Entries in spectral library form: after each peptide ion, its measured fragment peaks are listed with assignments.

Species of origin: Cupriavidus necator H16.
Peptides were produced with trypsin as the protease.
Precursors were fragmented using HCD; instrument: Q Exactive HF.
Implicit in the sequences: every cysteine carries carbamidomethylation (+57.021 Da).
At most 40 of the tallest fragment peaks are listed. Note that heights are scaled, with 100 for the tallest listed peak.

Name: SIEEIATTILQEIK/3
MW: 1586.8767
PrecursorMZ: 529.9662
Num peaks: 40
128.107 4
129.102 5 y1-H2O
130.086 6 y1-NH3
147.113 10 y1
173.129 100 a2
187.144 9 int(TI-CO)
201.124 22 b2
215.139 7 int(TI)
231.098 6 int(EE-CO)
241.081 5 int(EE-H2O)
242.150 7 int(LQ)
243.134 3 int(IE)
258.109 5 int(QE)
259.093 21 int(EE)
260.197 12 y2
326.171 5
330.166 5 b3
354.166 9 int(IEE-H2O)
371.193 14 int(LQE)
371.229 6 y3-H2O
372.175 10 int(IEE)
389.238 6 y3
441.199 4 b4-H2O
455.275 4
459.208 17 b4
484.276 6 int(ILQE)
499.288 5 y4-H2O
499.797 4 y9-H2O(2+)
500.267 7 y4-NH3
517.298 18 y4
572.294 7 b5
609.288 4
630.382 52 y5
743.466 22 y6
809.404 4
844.513 15 y7
909.540 8
945.563 9 y8
998.589 5 y9-H2O
1016.597 6 y9
Confidence: almost certain

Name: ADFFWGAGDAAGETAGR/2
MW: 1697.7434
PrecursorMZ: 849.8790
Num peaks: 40
120.081 52 imm(F)
136.076 3
159.092 13 imm(W)
175.119 7 y1
187.071 3 b2
232.141 6 y2
267.149 6 int(FF-CO)
295.144 4 int(FF)
303.177 3 y3
306.161 6
334.139 43 b3
373.150 4
404.225 8 y4
410.171 4 int(DFF)
435.202 3
453.213 11 a4
466.277 3
475.197 5
481.207 9 b4
533.270 3 y5
590.289 15 y6
606.833 5
609.778 6 y13(2+)
639.293 5 a5
661.326 15 y7
667.286 9 b5
724.308 5 b6
732.363 24 y8
744.425 3
847.391 10 y9
859.434 6
904.411 41 y10
975.448 23 y11
1014.456 3 y12-H2O
1032.471 100 y12
1212.661 6
1218.550 44 y13
1239.595 4
1338.669 4
1365.618 6 y14
Confidence: almost certain

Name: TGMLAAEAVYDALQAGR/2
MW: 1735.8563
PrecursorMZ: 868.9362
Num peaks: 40
120.081 23
136.076 12 imm(Y)
171.113 11 int(AV)
175.119 15 y1
232.140 12 y2
245.096 15
290.117 65 b3
303.177 18 y3
316.133 10
361.154 10
398.241 13
403.201 16 b4
431.237 17 y4
446.243 9 a5
456.226 15 b5-H2O
474.238 22 b5
527.264 16 b6-H2O
544.323 10 y5
545.277 12 b6
615.358 39 y6
656.311 12 b7-H2O
727.346 10 b8-H2O
730.385 32 y7
735.424 12
745.355 17 b8
769.107 9
875.017 11
875.520 28
876.021 35
893.448 100 y8
933.033 12
933.535 18
990.077 13
992.517 70 y9
1054.105 11
1063.554 87 y10
1192.598 80 y11
1263.634 99 y12
1334.672 69 y13
1447.755 10 y14
Confidence: almost certain

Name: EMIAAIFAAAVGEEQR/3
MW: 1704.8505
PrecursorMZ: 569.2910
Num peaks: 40
120.081 48 imm(F)
129.102 9
136.076 18
143.118 9
147.113 7
175.119 16 y1
185.092 7
185.128 7 int(IA)
187.108 10
199.181 10
225.196 14
227.176 7
229.118 7
233.096 7 a2
253.191 7
256.166 6 int(IAA)
261.090 8 b2
303.178 14 y2
342.201 8
356.164 10 b3-H2O
424.221 10
427.201 11 b4-H2O
432.221 11 y3
455.308 7
498.239 15 b5-H2O
516.248 10 b5
561.262 14 y4
571.393 33
611.318 9 b6-H2O
618.284 100 y5
629.332 9 b6
717.352 40 y6
776.403 9 b7
788.389 30 y7
847.437 7 b8
859.427 19 y8
899.532 7
930.463 11 y9
1025.564 15
1077.533 6 y10
Confidence: almost certain